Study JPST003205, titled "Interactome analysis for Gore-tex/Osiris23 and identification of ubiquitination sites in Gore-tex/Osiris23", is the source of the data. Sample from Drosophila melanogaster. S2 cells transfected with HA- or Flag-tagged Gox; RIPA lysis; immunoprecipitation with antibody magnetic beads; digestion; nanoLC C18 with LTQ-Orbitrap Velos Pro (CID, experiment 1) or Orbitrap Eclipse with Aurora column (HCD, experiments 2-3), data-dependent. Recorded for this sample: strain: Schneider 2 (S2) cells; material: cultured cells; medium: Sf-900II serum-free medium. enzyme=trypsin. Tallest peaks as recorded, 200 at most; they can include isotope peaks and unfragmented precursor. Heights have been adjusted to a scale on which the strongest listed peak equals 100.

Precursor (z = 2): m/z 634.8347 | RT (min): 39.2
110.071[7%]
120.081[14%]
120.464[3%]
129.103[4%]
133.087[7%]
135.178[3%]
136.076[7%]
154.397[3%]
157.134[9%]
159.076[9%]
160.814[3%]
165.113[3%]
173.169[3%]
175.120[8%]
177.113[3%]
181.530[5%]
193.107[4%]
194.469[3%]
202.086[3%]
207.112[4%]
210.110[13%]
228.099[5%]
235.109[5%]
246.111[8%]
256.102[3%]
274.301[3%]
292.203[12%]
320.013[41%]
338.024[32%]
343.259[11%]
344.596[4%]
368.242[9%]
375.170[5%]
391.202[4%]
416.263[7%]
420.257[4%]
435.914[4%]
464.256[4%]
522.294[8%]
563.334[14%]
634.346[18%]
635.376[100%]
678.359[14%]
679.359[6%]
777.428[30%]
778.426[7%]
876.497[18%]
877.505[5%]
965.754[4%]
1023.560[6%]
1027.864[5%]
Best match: TGSFVVDFALGR - firm, 99%
PTMs: none; Molecular formula: C58H89N15O17; Mass error: -1.0 ppm; Cleavages seen: 8 of 11; Neutral mass: 1267.655 Da; Order taken from the database: T1-G2, A9-G11
Fragment ions: 175.120 y1, 416.263 y4, 563.334 y5, 678.359 y6, 777.428 y7, 876.497 y8, 1023.560 y9, 159.076 b2, 246.111 b3, 228.099 b3-H2O, 375.170 b4-H2O, 391.202 internal-GSFV, 120.081 immonium F, 679.359 y6 isotope, 778.426 y7 isotope, 877.505 y8 isotope